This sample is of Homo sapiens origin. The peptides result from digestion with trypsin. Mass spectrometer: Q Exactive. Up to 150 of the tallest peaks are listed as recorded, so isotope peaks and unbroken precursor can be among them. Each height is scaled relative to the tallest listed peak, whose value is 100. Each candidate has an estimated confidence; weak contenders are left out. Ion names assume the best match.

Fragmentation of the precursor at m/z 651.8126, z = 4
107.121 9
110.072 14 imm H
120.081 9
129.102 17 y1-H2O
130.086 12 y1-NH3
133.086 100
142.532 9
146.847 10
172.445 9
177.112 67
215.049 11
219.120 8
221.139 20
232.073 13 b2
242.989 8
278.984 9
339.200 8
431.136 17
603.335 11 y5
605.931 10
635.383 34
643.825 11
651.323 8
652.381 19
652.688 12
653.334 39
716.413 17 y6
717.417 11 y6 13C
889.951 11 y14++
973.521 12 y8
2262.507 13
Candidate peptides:
#1 AC[Carbamidomethyl]VVHGSDLK[GG]DM[Oxidation]TSEQLDDILK	60%
#2 something else	40%
Measured neutral mass: 2603.221 Da